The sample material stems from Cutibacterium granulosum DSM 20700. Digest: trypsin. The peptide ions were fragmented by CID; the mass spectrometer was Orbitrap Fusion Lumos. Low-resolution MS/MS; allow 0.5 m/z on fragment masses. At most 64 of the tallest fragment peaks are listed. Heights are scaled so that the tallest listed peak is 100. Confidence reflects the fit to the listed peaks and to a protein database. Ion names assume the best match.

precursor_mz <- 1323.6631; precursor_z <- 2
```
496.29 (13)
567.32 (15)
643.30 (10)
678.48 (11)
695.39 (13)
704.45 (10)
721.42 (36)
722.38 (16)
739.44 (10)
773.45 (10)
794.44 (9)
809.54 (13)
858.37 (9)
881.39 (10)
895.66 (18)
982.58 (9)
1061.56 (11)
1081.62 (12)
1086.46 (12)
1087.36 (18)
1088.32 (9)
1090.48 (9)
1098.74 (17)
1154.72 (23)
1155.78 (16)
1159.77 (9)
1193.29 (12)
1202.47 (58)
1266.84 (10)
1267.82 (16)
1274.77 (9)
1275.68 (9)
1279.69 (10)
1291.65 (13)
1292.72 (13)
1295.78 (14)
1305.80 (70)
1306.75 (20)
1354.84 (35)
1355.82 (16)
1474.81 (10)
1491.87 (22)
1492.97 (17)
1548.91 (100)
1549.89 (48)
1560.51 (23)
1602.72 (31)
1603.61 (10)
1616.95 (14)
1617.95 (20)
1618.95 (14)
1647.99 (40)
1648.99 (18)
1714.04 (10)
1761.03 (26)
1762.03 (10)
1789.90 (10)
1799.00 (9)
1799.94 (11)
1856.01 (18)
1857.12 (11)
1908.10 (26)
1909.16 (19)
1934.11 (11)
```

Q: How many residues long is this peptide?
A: 25 residues long.

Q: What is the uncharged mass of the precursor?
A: M = (m/z − 1.00728) × 2 = 2645.312 Da.

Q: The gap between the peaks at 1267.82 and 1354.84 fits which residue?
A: Difference 87.02, in line with serine (S) (residue mass 87.03).

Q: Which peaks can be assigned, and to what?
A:
567.32 → y5
695.39 → y6 +Q
794.44 → y7 +V
895.66 → y8 +T
1154.72 → y11 +GAM
1267.82 → y12 +L
1354.84 → y13 +S
1491.87 → y14 +H
1548.91 → y15 +G
1647.99 → y16 +V
1761.03 → y17 +L
881.39 → y17 2+
1908.10 → y18 +F
1202.47 → y23 2+
739.44 → b7
1098.74 → b10 +FLV
721.42 → b7-H2O
982.58 → b9-NH3
1081.62 → b10-NH3
1274.77 → b12-H2O
1275.68 → b12-NH3
1934.11 → b19-H2O
1474.81 → y14-NH3 or b14-H2O
1355.82 → y13 isotope
1648.99 → y16 isotope
1762.03 → y17 isotope
1909.16 → y18 isotope

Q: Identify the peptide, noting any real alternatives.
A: ENPGQNVFLVGHSLGAMTVQSYGIK 90%

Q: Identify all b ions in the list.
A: b7 and b10.

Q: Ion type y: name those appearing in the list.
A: y5, y6, y7, y8, y11, y12, y13, y14, y15, y16, y17, y18 and y23.

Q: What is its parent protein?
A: Lysophospholipase (L860_04985, A0A9X5R115), residues 146 to 170; the same sequence is also encoded elsewhere (other genes: 2).